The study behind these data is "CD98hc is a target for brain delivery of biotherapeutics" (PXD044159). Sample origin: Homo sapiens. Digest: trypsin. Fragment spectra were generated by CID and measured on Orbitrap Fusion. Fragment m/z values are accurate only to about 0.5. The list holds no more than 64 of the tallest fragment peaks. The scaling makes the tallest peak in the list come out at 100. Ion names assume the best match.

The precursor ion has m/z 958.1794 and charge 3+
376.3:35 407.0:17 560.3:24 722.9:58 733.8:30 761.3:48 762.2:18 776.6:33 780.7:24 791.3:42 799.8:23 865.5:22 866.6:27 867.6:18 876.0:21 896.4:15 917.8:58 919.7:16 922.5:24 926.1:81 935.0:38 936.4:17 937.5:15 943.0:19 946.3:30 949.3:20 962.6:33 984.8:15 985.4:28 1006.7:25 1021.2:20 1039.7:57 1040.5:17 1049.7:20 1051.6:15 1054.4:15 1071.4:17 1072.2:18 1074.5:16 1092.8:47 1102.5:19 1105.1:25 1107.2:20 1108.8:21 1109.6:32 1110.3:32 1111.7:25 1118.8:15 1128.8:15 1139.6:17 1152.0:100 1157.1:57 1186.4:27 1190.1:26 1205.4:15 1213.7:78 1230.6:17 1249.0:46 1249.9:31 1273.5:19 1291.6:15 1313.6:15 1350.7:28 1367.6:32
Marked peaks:
ion	m/z
y1+ +K[+229.1629]	376.3
y3+ +LA	560.3
y5+ +SE	776.6
y10+	1291.6
y15++	917.8
b7+	1039.7
b11++	733.8
b12++ +D	791.3
b15++ +SSL	935.0
b18++ +DLS	1092.8
b19++ +E	1157.1
b20++ +L	1213.7
b21++ +A	1249.0
b7+ isotope	1040.5
Candidate: [+229.1629]-NGQHFIIPQMADSSLDLSELAK[+229.1629] [secure]
Modified residues: a TMT 6/10/11-plex tag on the N-terminus and a TMT 6/10/11-plex tag on K22
Chemical formula: C121[13C]8H208N30[15N]2O39S
Calculated monoisotopic mass: 2871.5206 Da
Protein match: ARF GTPase-activating protein GIT2 (GIT2, Q14161)